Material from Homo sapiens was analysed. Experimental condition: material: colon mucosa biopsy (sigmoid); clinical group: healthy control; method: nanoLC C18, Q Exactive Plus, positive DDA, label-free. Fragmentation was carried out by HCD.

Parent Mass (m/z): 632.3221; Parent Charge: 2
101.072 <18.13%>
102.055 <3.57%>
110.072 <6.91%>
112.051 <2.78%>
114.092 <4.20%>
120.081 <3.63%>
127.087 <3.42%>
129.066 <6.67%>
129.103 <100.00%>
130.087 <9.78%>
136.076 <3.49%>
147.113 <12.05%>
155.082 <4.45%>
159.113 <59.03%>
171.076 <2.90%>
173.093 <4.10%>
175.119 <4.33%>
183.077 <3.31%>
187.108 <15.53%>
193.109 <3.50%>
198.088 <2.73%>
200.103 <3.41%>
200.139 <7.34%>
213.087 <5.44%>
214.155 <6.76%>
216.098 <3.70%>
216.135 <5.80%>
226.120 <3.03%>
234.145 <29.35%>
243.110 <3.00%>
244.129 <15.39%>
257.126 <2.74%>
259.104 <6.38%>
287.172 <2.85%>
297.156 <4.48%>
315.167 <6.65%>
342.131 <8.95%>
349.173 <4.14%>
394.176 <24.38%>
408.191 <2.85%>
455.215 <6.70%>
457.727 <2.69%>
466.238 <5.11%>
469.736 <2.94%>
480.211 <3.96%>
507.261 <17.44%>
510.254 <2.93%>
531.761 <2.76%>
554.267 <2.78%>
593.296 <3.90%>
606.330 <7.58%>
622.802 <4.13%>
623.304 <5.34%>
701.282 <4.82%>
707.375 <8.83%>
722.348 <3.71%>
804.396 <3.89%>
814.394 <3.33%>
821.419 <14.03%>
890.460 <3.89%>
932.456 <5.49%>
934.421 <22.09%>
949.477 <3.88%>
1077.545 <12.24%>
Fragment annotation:
* 147.11 = y1 +K
* 234.15 = y2 +S
* 394.18 = y3 +C[Carbamidomethyl]
* 507.26 = y4 +I
* 606.33 = y5 +V
* 707.38 = y6 +T
* 821.42 = y7 +N
* 949.48 = y8 +Q
* 1077.55 = y10 +GA
* 187.11 = b2 +SV
* 244.13 = b3 +G
* 315.17 = b4 +A
* 129.10 = y1-H2O
* 130.09 = y1-NH3
* 804.40 = y7-NH3
* 932.46 = y8-NH3
* 466.24 = y8-H2O²⁺
* 226.12 = b3-H2O
* 297.16 = b4-H2O
* 159.11 = a2
* 216.14 = a3
* 287.17 = a4
* 129.07 = internal-GA
* 198.09 = internal-NT-H2O
* 200.10 = internal-AQ
* 216.10 = internal-NT
* 243.11 = internal-QN
* 257.13 = internal-GAQ
* 101.07 = Imm-Q
Peptide call: SVGAQNTVIC[Carbamidomethyl]SK (0.99)
Precursor error: +0.6 ppm; Matched intensity: 71%; Backbone bonds with an ion: 10 of 11; Stretches of unproven order: S1-V2